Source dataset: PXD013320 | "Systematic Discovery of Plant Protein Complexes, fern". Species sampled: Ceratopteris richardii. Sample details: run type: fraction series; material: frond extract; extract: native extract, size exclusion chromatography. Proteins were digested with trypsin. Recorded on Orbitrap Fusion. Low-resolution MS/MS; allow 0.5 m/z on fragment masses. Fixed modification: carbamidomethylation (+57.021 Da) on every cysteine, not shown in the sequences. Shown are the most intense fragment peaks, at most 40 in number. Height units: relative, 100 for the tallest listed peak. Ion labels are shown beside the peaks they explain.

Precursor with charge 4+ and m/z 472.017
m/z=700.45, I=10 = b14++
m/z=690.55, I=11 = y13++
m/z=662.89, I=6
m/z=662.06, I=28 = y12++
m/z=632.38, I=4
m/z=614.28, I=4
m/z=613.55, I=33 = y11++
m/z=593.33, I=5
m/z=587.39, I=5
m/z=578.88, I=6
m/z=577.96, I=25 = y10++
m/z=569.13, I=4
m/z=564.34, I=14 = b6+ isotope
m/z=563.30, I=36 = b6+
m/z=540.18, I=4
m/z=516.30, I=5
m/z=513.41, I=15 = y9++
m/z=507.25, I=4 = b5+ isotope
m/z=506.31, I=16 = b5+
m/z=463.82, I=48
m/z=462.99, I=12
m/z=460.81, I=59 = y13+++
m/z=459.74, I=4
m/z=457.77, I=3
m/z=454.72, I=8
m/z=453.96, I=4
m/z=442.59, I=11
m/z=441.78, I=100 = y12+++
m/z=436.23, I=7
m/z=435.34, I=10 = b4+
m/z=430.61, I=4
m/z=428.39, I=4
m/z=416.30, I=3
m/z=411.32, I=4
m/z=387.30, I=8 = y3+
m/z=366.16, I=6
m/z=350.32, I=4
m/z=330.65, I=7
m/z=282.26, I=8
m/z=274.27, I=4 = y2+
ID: HIALAGPAEGHPTFVLVR
Posterior probability: 99%
Other contenders: -
Modifications: none; Chemical formula: C87H137N25O22; Backbone bonds with an ion: 9 of 17; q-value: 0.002